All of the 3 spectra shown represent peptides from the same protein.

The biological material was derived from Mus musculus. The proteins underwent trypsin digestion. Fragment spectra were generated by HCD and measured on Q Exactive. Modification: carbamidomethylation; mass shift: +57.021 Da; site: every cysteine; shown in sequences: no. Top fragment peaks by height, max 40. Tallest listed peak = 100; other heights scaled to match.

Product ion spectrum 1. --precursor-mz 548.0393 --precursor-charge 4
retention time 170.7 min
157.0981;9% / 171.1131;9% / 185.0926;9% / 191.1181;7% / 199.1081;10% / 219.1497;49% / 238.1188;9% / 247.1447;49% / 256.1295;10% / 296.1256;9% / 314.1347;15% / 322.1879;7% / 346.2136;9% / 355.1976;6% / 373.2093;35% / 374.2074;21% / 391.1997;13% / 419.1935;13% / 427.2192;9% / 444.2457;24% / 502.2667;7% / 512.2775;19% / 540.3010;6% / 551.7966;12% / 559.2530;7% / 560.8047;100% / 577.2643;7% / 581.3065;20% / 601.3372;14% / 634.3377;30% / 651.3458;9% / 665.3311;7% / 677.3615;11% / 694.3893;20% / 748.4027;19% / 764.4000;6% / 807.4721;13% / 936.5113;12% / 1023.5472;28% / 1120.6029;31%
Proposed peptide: VFVPTGYSAFPSEILHAPEK
Estimated probability: 99%
Fragment matches:
- y3, 373.2093
- y4, 444.2457
- y5, 581.3065
- y6, 694.3893
- y7, 807.4721
- y8, 936.5113
- y9, 1023.5472
- y9^2, 512.2775
- y10, 1120.6029
- y10^2, 560.8047
- y10^3, 374.2074
- y11^2, 634.3377
- b2, 247.1447
- b3, 346.2136
- b6, 601.3372
- b7, 764.4000
- y3-H2O, 355.1976
- y4-NH3, 427.2192
- y6-NH3, 677.3615
- y10-H2O^2, 551.7966
- a2, 219.1497
- internal-PS-CO, 157.0981
- internal-PT-CO, 171.1131
- internal-PS, 185.0926
- internal-PT, 199.1081
- internal-PTG-H2O, 238.1188
- internal-PTG, 256.1295
- internal-PSE-H2O, 296.1256
- internal-PSE, 314.1347
- internal-LHA, 322.1879
- internal-PTGY, 419.1935
- internal-PSEIL, 540.3010
- internal-PTGYSA, 577.2643

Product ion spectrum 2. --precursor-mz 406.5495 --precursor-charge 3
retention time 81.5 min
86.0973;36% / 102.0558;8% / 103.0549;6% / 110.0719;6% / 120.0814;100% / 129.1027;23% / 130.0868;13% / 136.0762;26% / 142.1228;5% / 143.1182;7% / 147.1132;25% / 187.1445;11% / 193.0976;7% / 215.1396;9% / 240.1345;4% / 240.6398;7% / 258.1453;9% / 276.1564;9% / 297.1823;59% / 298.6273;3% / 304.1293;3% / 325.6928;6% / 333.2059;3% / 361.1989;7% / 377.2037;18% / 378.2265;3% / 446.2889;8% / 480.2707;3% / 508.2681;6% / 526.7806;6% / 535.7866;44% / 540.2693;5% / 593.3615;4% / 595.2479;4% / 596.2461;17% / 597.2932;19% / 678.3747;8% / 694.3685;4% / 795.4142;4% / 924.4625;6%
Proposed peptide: FGRFLGYTEK
Estimated probability: 99%
Fragment matches:
- y1, 147.1132
- y2, 276.1564
- y3, 377.2037
- y4, 540.2693
- y5, 597.2932
- y9^2, 535.7866
- b3, 361.1989
- b4, 508.2681
- b6, 678.3747
- y1-H2O, 129.1027
- y1-NH3, 130.0868
- y2-H2O, 258.1453
- y9-H2O^2, 526.7806
- a3, 333.2059
- a4, 480.2707
- imm(L/I), 86.0973
- imm(E), 102.0558
- imm(F), 120.0814
- imm(Y), 136.0762

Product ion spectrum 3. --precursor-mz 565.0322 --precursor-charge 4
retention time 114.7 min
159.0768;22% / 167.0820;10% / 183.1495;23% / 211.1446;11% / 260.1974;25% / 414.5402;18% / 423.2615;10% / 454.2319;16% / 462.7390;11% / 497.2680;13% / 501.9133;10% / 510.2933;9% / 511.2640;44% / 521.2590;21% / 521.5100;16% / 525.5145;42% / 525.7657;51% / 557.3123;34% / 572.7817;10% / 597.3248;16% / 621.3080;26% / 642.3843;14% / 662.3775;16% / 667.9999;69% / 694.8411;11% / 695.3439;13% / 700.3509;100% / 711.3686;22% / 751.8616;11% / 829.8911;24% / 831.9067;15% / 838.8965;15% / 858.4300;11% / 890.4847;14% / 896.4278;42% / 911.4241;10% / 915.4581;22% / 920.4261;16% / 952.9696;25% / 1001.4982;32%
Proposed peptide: ASPPLEGSRFHYGFNSSYLK
Estimated probability: 99%
Fragment matches:
- y2, 260.1974
- y3, 423.2615
- y4, 510.2933
- y5, 597.3248
- y6, 711.3686
- y7, 858.4300
- y8, 915.4581
- y14^2, 831.9067
- y15^2, 896.4278
- y16^2, 952.9696
- y17^2, 1001.4982
- y17^3, 667.9999
- y18^4, 525.5145
- b2, 159.0768
- internal-PL-CO, 183.1495
- internal-PL, 211.1446
- y18^4+i, 525.7657

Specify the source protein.
Epoxide hydrolase 1 (Ephx1, Q9D379).

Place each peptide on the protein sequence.
ASPPLEGSRFHYGFNSSYLK (72-91), FGRFLGYTEK (268-277), VFVPTGYSAFPSEILHAPEK (392-411).

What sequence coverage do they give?
The protein has 455 residues and they cover 50 of them (11%).